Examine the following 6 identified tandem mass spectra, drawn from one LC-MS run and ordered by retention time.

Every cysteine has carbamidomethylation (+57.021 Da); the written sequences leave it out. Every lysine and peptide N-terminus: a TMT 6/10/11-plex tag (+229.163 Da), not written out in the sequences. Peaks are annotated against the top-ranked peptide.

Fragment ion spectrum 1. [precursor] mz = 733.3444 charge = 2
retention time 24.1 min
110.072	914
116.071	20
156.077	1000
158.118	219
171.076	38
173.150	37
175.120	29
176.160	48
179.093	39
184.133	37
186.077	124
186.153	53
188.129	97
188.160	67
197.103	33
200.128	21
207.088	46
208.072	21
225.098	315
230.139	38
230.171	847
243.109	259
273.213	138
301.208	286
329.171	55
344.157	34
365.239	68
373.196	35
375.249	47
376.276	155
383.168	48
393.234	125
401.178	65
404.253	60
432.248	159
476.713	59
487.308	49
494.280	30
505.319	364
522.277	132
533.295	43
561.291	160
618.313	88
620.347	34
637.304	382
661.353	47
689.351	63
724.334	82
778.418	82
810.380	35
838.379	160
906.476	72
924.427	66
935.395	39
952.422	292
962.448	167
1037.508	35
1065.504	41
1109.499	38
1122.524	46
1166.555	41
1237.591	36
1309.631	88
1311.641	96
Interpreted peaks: 110.072 is imm. H, 156.077 is y1, 225.098 is y2-H2O, 230.171 is cleaved tag, 243.109 is y2, 344.157 is y3, 365.239 is a1, 383.168 is y4-H2O, 393.234 is b1, 401.178 is y4, 494.280 is a2, 522.277 is b2, 637.304 is b3, 724.334 is b4, 810.380 is a5, 838.379 is b5, 924.427 is a6, 935.395 is b6-NH3, 952.422 is b6, 1037.508 is a7, 1065.504 is b7, 1122.524 is b8
Likeliest peptide: YEDSNNLGTSH [0.99]
Mods: only the fixed ones | Molecular formula: C58[13C]4H93N16[15N]O24 | Monoisotopic mass: 1464.6684 Da

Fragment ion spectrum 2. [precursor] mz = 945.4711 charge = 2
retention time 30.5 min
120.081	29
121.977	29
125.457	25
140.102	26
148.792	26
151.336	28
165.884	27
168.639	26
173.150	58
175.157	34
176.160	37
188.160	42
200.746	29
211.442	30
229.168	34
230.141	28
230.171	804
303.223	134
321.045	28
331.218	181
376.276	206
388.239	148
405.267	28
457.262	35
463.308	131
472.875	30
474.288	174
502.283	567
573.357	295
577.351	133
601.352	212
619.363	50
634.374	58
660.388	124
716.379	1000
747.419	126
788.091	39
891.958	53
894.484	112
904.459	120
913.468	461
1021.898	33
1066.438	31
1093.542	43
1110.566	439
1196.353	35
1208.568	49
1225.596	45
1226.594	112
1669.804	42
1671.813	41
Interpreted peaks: 120.081 is imm. F, 230.171 is cleaved tag, 303.223 is a1, 331.218 is b1, 376.276 is y1, 388.239 is b2, 463.308 is y2, 474.288 is a3, 502.283 is b3, 573.357 is a4, 577.351 is y3, 601.352 is b4, 660.388 is y4-CH4SO, 716.379 is b5, 747.419 is y5-CH4SO, 894.484 is y6-CH4SO, 913.468 is prec-CH4SO²⁺, 1110.566 is y8-CH4SO, 1225.596 is y9-CH4SO
Likeliest peptide: TGNVN(+0.98)SEFSM(+15.99)NSK [0.90]
Mods: deamidation on N5 and oxidation on M10 | Molecular formula: C73[13C]8H130N18[15N]2O29S | Monoisotopic mass: 1888.9242 Da

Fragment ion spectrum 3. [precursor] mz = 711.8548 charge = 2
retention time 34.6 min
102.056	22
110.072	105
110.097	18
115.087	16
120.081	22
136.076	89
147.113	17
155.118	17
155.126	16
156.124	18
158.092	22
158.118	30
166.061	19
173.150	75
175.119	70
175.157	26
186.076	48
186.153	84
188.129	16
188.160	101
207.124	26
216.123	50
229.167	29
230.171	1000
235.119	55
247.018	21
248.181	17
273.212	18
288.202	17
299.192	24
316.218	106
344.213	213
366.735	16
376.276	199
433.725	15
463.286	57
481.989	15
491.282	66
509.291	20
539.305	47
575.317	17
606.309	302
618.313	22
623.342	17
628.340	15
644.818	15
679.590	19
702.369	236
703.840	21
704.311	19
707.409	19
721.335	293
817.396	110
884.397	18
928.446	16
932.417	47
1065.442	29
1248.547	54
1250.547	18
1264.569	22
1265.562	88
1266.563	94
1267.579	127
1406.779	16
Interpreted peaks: 120.081 is imm. F, 136.076 is imm. Y, 230.171 is cleaved tag, 316.218 is a1, 344.213 is b1, 376.276 is y1, 463.286 is a2, 491.282 is b2, 539.305 is y2, 606.309 is b3, 702.369 is y3, 704.311 is b4-NH3, 721.335 is b4, 817.396 is y4, 884.397 is b5, 932.417 is y5
Likeliest peptide: NFDDYM(+31.99)K [0.90]
Mods: dioxidation on M6 | Molecular formula: C57[13C]8H97N11[15N]2O20S | Monoisotopic mass: 1421.6903 Da

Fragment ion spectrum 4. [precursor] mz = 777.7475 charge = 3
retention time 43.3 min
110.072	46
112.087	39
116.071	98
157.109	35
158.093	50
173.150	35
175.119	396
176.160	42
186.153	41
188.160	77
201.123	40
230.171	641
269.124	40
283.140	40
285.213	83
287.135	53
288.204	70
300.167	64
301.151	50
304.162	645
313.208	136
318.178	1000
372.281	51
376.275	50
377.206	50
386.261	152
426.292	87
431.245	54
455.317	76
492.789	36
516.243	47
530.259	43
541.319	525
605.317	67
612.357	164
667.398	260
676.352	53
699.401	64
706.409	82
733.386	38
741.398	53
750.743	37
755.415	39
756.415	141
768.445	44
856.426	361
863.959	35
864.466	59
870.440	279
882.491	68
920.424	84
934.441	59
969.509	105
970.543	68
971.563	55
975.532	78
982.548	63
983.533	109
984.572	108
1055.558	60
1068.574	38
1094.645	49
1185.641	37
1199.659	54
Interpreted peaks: 112.087 is imm. R-NH3, 157.109 is y1-H2O, 158.093 is y1-NH3, 175.119 is y1, 230.171 is cleaved tag, 300.167 is y2-H2O, 301.151 is y2-NH3, 318.178 is y2, 377.206 is b1, 426.292 is b2-CH4SO, 492.789 is y6²⁺, 530.259 is y4, 541.319 is b3-CH4SO, 605.317 is b3, 612.357 is b4-CH4SO, 667.398 is internal PKPD, 676.352 is b4, 706.409 is y10²⁺, 741.398 is b5-CH4SO, 755.415 is y11-NH3²⁺, 756.415 is prec-CH4SO³⁺, 856.426 is b6-CH4SO, 863.959 is y13²⁺, 864.466 is y13²⁺+i, 920.424 is b6, 969.509 is y15-NH3²⁺, 984.572 is y6, 1068.574 is b8-CH4SO, 1199.659 is y8
Likeliest peptide: M(+15.99)LDAEDIVNTPKPDE(+14.02)R [0.85]
Mods: oxidation on M1 and methylation on E15 | Molecular formula: C94[13C]8H169N23[15N]2O34S | Monoisotopic mass: 2330.2194 Da

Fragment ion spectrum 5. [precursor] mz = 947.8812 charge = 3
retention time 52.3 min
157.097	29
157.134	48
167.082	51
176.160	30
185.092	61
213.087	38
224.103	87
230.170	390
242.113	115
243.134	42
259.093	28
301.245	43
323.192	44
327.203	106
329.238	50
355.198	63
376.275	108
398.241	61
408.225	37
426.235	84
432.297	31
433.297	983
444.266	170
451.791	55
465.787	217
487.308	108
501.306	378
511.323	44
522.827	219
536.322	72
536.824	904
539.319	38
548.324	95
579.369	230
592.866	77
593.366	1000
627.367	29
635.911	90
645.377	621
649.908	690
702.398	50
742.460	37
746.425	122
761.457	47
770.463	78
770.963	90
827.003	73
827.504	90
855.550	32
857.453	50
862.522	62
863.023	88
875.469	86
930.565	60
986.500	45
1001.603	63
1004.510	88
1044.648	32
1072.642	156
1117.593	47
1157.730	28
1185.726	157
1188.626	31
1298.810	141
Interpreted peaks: 157.097 is internal PS-CO, 167.082 is internal PS-H2O, 185.092 is internal PS, 213.087 is internal PD, 224.103 is internal PSG-H2O, 230.170 is cleaved tag, 242.113 is internal PSG, 243.134 is internal LE, 259.093 is internal EE, 301.245 is a1, 323.192 is y4²⁺, 329.238 is b1, 355.198 is internal LPSG, 376.275 is y1, 426.235 is internal PSGLA, 433.297 is y2, 444.266 is b2, 465.787 is b4²⁺, 487.308 is internal KE, 501.306 is b5²⁺, 536.824 is b6²⁺, 539.319 is internal PSGLAL, 548.324 is y3, 593.366 is b7²⁺, 627.367 is y4-H2O, 645.377 is y4, 649.908 is b8²⁺, 746.425 is y5, 761.457 is b11-H2O²⁺, 770.463 is b11²⁺, 770.963 is b11²⁺+i, 827.003 is b12²⁺, 827.504 is b12²⁺+i, 857.453 is y6-H2O, 862.522 is b13²⁺, 863.023 is b13²⁺+i, 875.469 is y6, 930.565 is b4, 986.500 is y7-H2O, 1001.603 is b5, 1004.510 is y7, 1044.648 is a6, 1072.642 is b6, 1117.593 is y8, 1157.730 is a7, 1185.726 is b7, 1188.626 is y9, 1298.810 is b8
Likeliest peptide: VDKEAALLPSGLALEETPDGK selected as M+1 [0.99]
Mods: only the fixed ones | Molecular formula: C118[13C]12H217N26[15N]3O40 | Monoisotopic mass: 2839.6151 Da

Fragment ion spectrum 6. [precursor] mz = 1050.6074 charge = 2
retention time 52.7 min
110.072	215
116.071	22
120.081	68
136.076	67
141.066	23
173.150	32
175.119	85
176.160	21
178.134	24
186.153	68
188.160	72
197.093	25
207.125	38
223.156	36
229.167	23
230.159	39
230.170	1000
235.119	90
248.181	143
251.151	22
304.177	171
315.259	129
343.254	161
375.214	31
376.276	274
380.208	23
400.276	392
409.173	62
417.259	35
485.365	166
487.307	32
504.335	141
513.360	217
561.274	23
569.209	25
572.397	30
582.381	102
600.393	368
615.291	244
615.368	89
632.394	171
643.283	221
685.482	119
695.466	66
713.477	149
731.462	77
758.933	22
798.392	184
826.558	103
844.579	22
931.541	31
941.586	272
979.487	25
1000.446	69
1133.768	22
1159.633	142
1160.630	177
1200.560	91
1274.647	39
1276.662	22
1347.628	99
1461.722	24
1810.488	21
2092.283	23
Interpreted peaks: 230.170 is cleaved tag, 315.259 is a1, 343.254 is b1, 376.276 is y1, 400.276 is b2, 485.365 is a3, 487.307 is y2-NH3, 504.335 is y2, 513.360 is b3, 572.397 is a4, 582.381 is b4-H2O, 600.393 is b4, 615.368 is y3-NH3, 632.394 is y3, 685.482 is a5, 695.466 is b5-H2O, 713.477 is b5, 731.462 is y4, 826.558 is b6, 931.541 is y6, 941.586 is b7, 1159.633 is y9, 1160.630 is y9+i, 1274.647 is y10
Likeliest peptide: LGISILN(+0.98)GGNAEVQQK [0.90]
Mods: deamidation on N7 | Molecular formula: C86[13C]8H160N22[15N]2O29 | Monoisotopic mass: 2099.1992 Da

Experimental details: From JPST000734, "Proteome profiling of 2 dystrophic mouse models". Source species: Mus musculus. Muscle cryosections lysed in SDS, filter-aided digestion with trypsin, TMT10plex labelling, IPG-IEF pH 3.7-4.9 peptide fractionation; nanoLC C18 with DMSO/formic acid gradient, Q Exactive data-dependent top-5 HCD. Recorded for this sample: strain: C57BL/6 background; material: tibialis anterior muscle; health: mixed: healthy and Duchenne muscular dystrophy models; time: 80 weeks of age; multiplexed genotypes: wild type, mdx, mdx52 (3 mice each); fraction: IEF fraction 29. Protease for the digest: trypsin. Precursors were fragmented using HCD; instrument: Q Exactive.